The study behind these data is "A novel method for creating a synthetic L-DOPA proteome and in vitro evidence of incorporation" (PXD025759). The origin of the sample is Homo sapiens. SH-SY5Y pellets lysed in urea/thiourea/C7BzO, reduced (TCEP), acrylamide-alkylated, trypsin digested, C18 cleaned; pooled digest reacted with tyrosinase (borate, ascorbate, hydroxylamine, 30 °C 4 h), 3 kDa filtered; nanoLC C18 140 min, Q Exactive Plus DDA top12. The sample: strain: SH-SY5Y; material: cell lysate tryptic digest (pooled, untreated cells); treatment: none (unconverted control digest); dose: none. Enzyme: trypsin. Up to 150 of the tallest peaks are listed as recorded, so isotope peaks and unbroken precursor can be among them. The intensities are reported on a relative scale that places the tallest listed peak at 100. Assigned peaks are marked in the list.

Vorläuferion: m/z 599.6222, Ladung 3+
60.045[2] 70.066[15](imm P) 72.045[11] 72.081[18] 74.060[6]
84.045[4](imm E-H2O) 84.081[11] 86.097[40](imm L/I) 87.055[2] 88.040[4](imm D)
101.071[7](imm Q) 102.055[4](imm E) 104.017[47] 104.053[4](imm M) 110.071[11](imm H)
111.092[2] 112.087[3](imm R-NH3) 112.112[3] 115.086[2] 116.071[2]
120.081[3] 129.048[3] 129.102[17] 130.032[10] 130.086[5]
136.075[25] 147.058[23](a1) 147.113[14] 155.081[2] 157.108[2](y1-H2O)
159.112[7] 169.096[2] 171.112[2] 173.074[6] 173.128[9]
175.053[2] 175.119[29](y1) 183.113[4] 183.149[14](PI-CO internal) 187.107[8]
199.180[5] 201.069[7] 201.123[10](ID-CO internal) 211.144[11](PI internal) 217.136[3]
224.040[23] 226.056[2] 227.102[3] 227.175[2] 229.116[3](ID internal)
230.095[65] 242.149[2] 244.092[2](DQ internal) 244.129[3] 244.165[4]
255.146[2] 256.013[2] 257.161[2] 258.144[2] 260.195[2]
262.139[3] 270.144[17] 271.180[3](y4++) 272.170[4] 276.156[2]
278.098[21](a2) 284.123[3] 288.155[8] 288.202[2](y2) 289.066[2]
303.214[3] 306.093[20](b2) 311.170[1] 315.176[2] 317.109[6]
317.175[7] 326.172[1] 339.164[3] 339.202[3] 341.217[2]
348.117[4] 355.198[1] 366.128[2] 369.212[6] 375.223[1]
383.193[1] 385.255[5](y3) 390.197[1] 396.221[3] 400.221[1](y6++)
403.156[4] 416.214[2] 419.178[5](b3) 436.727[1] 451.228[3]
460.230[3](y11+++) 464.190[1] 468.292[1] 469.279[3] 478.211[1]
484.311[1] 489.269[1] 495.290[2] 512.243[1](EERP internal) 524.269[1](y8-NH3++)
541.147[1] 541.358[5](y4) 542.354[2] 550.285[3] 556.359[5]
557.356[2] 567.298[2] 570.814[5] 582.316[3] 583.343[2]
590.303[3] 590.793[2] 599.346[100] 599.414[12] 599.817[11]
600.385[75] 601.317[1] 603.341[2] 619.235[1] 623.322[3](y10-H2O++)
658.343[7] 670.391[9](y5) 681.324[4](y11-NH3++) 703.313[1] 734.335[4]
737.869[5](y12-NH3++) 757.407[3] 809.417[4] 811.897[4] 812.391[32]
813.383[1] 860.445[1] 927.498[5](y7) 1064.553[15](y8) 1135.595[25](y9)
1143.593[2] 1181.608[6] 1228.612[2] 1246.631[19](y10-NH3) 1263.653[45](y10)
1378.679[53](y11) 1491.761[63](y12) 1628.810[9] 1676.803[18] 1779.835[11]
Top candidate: C(+71.04)MIDQAHQEERPIR
Assignment confidence: secure, 99%
Formula: C73H121N25O24S2; Calculated monoisotopic mass: 1795.8458 Da; Matched intensity: 38%; Bonds covered: 12 of 13; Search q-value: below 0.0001; Organism: Homo sapiens; Stretches of unproven order: C1-M2